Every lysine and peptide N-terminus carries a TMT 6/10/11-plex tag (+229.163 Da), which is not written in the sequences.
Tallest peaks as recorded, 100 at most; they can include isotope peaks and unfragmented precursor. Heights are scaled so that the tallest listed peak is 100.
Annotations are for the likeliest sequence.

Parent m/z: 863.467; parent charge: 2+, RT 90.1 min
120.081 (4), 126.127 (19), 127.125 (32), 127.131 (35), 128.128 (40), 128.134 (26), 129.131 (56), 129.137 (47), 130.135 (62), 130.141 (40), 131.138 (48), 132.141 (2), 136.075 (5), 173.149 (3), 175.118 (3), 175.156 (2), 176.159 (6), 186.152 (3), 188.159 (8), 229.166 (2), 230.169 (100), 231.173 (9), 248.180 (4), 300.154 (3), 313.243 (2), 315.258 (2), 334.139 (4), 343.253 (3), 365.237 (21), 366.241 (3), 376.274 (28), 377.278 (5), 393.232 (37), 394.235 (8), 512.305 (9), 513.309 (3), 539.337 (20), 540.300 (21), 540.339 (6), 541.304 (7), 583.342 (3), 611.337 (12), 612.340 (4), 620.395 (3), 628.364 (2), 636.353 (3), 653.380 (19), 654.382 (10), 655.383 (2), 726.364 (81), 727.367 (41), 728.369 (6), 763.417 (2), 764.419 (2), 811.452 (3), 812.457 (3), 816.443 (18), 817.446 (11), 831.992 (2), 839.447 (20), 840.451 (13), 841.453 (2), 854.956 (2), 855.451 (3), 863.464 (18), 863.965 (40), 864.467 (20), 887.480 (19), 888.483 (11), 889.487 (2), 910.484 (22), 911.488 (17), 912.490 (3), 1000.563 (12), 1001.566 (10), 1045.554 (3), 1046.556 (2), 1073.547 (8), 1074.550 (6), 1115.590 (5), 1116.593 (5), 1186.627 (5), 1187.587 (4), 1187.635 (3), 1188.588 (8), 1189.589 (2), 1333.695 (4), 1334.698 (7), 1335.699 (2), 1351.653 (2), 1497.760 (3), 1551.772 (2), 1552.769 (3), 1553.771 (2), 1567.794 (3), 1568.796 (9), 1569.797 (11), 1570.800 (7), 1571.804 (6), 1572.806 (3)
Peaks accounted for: 376.274 (y1 +K); 539.337 (y2 +Y); 653.380 (y3 +N); 816.443 (y4 +Y); 887.480 (y5 +A); 1000.563 (y6 +I); 1115.590 (y7 +D); 1186.627 (y8 +A); 1333.695 (y9 +F); 393.232 (b1 +Y); 540.300 (b2 +F); 611.337 (b3 +A); 726.364 (b4 +D); 839.447 (b5 +I); 910.484 (b6 +A); 1073.547 (b7 +Y); 1187.587 (b8 +N); 636.353 (y3-NH3); 365.237 (a1); 512.305 (a2); 583.342 (a3); 811.452 (a5); 1045.554 (a7); 854.956 (parent-NH3++); 863.464 (parent++); 300.154 (internal-ADI); 334.139 (internal-FAD); 120.081 (imm F); 136.075 (imm Y); 230.169 (cleaved tag); 126.127 (reporter); 127.125 (reporter); 127.131 (reporter); 128.128 (reporter); 128.134 (reporter); 129.131 (reporter); 129.137 (reporter); 130.135 (reporter); 130.141 (reporter); 131.138 (reporter); 132.141 (reporter isotope); 231.173 (cleaved tag isotope); 366.241 (a1 isotope); 377.278 (y1 isotope); 394.235 (b1 isotope); 513.309 (a2 isotope); 540.339 (y2 isotope); 541.304 (b2 isotope); 612.340 (b3 isotope); 654.382 (y3 isotope); 655.383 (y3 2nd isotope); 727.367 (b4 isotope); 728.369 (b4 2nd isotope); 812.457 (a5 isotope); 817.446 (y4 isotope); 840.451 (b5 isotope); 841.453 (b5 2nd isotope); 855.451 (parent-NH3++ isotope); 888.483 (y5 isotope); 889.487 (y5 2nd isotope); 911.488 (b6 isotope); 912.490 (b6 2nd isotope); 1001.566 (y6 isotope); 1046.556 (a7 isotope); 1074.550 (b7 isotope); 1116.593 (y7 isotope); 1187.635 (y8 isotope)
Interpretation: YFADIAYNYK [0.99]
Modified residues: only the fixed ones
Calculated monoisotopic mass: 1724.9180 Da
Matched intensity: 86%
Bond coverage: 9 of 9
Neutral mass: 1724.919 Da

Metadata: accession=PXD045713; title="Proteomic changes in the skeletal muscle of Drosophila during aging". The sample was prepared from Drosophila melanogaster. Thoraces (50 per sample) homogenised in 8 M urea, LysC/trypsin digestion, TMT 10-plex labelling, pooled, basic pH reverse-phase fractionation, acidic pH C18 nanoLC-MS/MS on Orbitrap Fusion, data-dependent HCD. Enzymatic digestion was performed using trypsin. Instrument = Orbitrap Fusion; fragmentation = HCD.